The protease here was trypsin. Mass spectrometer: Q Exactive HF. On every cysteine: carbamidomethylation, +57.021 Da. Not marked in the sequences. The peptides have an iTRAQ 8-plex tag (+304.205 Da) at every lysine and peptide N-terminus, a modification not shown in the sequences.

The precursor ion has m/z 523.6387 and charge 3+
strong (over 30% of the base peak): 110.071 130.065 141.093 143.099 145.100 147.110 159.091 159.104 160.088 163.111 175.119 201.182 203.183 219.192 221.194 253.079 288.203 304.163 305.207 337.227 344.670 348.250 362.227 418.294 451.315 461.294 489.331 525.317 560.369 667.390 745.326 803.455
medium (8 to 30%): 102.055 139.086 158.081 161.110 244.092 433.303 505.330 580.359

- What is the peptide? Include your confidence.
  LAAQDVSEK
Conf.: 99%
Alternative assignments: -

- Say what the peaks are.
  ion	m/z
y1	451.315
b2	489.331
b1	418.294
y3	667.390
b5	803.455
b3	560.369
Imm-E	102.055
y2	580.359
y1-H2O	433.303

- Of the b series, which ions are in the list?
  b1, b2, b3 and b5.

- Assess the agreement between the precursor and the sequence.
  We calculate m/z 523.6416, so the error is -5.6 ppm.

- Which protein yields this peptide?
  Ribosome like protein (C7M84_008598, A0A3R7QAM6), residues 234 to 242; the same sequence is also encoded elsewhere (other genes: 1).

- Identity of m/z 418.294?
  m/z 418.294 is due to b1, that is, the first residue (L), charge 1+.